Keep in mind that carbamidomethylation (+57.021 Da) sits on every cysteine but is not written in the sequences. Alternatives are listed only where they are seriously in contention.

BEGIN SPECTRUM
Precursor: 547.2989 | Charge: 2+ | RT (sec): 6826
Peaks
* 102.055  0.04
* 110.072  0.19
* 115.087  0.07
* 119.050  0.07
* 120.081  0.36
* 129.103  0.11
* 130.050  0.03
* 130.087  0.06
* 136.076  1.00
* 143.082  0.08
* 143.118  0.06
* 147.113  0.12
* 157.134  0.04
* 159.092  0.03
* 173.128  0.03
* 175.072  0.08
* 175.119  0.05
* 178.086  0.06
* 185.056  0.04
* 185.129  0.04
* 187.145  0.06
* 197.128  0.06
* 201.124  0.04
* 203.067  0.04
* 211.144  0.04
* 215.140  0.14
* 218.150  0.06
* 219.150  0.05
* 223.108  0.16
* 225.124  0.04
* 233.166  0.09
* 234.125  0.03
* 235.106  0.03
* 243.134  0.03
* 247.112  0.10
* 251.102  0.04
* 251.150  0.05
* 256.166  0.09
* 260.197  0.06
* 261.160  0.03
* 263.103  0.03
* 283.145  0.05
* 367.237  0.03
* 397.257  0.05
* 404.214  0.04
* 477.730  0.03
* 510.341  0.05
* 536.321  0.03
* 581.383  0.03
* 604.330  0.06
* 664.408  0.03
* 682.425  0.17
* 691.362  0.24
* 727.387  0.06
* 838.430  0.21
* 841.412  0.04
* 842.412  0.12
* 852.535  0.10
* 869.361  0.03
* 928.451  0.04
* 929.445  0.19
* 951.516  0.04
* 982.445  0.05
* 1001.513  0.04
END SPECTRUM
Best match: AALFSSLADAK
Confidence: 99%
Modified residues: none; Elemental formula: C49H80N12O16; Calculated mass: 1092.5815 Da; Precursor error: +1.6 ppm; Cleavage: one end was not made by the enzyme; Residues the ladder does not order: S6-L7, A8-D9
Assigned peaks: {"a2": 115.087, "imm F": 120.081, "y1-H2O": 129.103, "y1-NH3": 130.087, "b2": 143.082, "y1": 147.113, "y2-NH3": 201.124, "y2": 218.150, "b3": 256.166, "y4": 404.214, "y6": 604.330, "y7": 691.362, "y8": 838.430, "y9": 951.516}

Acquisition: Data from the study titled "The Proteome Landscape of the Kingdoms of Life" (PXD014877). A survey of the proteomes of about 100 taxonomically diverse organisms from all kingdoms of life (bacteria, archaea, protists, fungi, plants, animals), measured with one standardized workflow using a microstructured chromatography column. Eukaryotic digests were split into 8 high-pH reversed-phase fractions, while prokaryotes were measured as single runs. The data are used to compare proteome composition across species and to train peptide property prediction. Experimental condition: organism: Gallus gallus; fraction: high-pH fraction 7. Cleavage enzyme: trypsin. Fragmentation by HCD; spectra measured on Q Exactive.